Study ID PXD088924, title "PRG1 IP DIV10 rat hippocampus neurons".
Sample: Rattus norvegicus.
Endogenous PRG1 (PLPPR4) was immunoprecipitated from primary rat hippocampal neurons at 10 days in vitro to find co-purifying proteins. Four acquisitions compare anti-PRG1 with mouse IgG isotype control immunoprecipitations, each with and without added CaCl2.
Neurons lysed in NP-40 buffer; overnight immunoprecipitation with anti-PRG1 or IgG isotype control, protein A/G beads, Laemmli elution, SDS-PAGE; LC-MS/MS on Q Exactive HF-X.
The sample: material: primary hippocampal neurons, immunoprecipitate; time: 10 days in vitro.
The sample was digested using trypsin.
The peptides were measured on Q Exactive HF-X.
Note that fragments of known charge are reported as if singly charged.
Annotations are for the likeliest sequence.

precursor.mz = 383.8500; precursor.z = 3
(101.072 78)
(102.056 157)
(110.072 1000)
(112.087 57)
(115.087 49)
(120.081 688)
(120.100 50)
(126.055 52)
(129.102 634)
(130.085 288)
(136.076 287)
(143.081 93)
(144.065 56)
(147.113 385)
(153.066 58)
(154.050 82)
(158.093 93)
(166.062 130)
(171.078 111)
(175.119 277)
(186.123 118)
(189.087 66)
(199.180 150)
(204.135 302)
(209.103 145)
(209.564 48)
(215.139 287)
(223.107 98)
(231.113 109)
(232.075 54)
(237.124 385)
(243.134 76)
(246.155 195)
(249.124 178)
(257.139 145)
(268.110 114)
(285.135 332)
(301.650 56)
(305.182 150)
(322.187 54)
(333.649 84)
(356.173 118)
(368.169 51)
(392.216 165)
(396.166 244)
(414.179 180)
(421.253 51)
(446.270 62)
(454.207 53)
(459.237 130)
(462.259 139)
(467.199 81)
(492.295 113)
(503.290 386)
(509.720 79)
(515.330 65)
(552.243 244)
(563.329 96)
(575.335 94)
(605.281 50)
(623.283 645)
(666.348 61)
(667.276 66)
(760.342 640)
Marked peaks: 147.113 = y1+ +K; 204.135 = y2+ +G; 305.182 = y3+ +T; 392.216 = y4+ +S; 552.243 = y5+ +C[+57.0215]; 623.283 = y6+ +A; 760.342 = y7+ +H; 454.207 = y8++ +F; 243.134 = b2+ +LE; 129.102 = y1-H2O+; 130.085 = y1-NH3+; 186.123 = y2-H2O+; 268.110 = y5-NH3++; 509.720 = y9-H2O++; 414.179 = b7-H2O++; 215.139 = a2+; 171.078 = internal-ST-H2O; 189.087 = internal-ST; 209.103 = internal-HA; 232.075 = internal-AC[+57.0215]; 257.139 = internal-FH-CO; 285.135 = internal-FH; 356.173 = internal-FHA; 102.056 = imm(E); 110.072 = imm(H); 120.081 = imm(F)
Putative peptide: LEFHAC[+57.0215]STGK
Certainty: 99%
Modifications: carbamidomethylation on C6
Molecular formula: C49H76N14O16S
Error: -0.2 ppm
Matched intensity: 62%
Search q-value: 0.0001
Source protein: Testican-1 (Spock1, A0A8I6A6U2)
Residues: 195-204
Taxon: Rattus norvegicus
Measured neutral mass: 1148.528 Da